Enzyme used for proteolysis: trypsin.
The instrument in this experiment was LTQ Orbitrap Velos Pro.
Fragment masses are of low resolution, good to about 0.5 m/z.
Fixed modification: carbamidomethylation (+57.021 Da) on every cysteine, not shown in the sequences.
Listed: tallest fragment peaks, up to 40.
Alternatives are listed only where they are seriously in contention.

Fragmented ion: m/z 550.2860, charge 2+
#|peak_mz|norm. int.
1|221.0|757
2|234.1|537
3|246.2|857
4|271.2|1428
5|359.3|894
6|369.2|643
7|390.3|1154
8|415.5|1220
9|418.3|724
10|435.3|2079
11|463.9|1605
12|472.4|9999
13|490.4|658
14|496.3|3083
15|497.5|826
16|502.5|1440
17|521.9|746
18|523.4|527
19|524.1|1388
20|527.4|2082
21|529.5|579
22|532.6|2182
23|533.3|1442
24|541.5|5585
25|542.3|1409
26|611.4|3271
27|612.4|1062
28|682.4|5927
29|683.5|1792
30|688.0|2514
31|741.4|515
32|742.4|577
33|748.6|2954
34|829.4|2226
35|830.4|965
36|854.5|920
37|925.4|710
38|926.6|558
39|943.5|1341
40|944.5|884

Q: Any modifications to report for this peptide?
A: Modifications to report: none.

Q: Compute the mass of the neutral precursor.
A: Subtract 1.00728 from the m/z and multiply the result by 2: 1098.557 Da.

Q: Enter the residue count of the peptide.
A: Length: 10 residues.

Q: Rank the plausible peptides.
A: GVNFADHLAR
Conf.: 99%

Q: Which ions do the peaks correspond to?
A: 472.4 is y8²⁺, 682.4 is y6, 541.5 is prec-H2O²⁺, 611.4 is y5, 496.3 is y4, 829.4 is y7, 683.5 is y6 isotope, 271.2 is b3, 943.5 is y8, 415.5 is y7²⁺, 390.3 is a4, 612.4 is y5 isotope, 830.4 is y7 isotope, 854.5 is b8, 359.3 is y3, 944.5 is y8 isotope, 246.2 is y2, 521.9 is y9²⁺, 418.3 is b4, 925.4 is b9, 741.4 is b7